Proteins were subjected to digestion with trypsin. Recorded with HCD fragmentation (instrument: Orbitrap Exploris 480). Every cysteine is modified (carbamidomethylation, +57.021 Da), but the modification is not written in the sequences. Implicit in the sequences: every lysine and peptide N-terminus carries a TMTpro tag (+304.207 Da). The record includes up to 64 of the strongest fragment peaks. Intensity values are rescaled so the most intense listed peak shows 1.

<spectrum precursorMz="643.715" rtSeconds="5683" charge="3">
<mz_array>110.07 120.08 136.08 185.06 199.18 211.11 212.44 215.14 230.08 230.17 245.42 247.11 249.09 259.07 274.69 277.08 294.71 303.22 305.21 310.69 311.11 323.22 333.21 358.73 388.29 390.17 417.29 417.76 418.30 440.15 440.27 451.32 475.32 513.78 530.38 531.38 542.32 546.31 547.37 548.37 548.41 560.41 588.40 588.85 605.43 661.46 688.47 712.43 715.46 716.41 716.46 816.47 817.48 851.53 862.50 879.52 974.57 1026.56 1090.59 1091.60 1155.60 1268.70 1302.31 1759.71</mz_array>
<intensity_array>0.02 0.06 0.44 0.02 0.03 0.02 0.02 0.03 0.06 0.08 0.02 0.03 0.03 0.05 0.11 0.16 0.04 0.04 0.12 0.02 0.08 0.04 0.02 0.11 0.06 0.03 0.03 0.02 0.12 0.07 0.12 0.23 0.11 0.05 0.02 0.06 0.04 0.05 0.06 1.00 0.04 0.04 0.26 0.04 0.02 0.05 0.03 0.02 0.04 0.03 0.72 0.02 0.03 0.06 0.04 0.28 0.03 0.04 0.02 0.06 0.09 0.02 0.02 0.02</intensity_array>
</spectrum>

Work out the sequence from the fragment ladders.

For precursor m/z 643.715 and charge 3+: neutral mass 1928.123 Da.

The y ladder begins at 19.018 (water plus a proton) and is read from the C-terminus:
y1 451.32: +432.30 = K(+304.21)
y2 548.37: +97.05 = P
y3 661.46: +113.09 = L/I
The gap from the last y ion to the whole peptide (MH+) is 1267.67, which corresponds to an unread stretch

Starting from a proton (1.007), the b series reads from the N-terminus:
b1 418.30: +417.29 = L/I with the terminal +304.21
b2 475.32: +57.02 = G
b3 588.40: +113.08 = L/I
b4 716.46: +128.06 = Q
b5 879.52: +163.06 = Y
b6 1026.56: +147.04 = M(+15.99)
b7 1155.60: +129.04 = E

Between the cleavages of b 1155.60 and y 661.46, by the precursor mass: 113.08 = L/I

The matched peptide reads LGLQYM(+15.99)ELIPK and has a calculated mass of 1928.130 Da. Caveat: nothing in these steps tells L from I.

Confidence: firm
Peak labels:
  451.32 y1
  548.37 y2
  274.69 y2++
  661.46 y3
  418.30 b1
  475.32 b2
  588.40 b3
  716.46 b4
  879.52 b5
  1026.56 b6
  1155.60 b7
  862.50 b5-NH3
  1091.60 b7-CH4SO
  560.41 a3
  688.47 a4
  851.53 a5
  249.09 int(M(+15.99)E-CO)
  259.07 int(M(+15.99)E-H2O)
  277.08 int(M(+15.99)E)
  311.11 int(YM(+15.99))
  390.17 int(M(+15.99)EL)
  440.15 int(YM(+15.99)E)
  136.08 imm. Y
  305.21 intact tag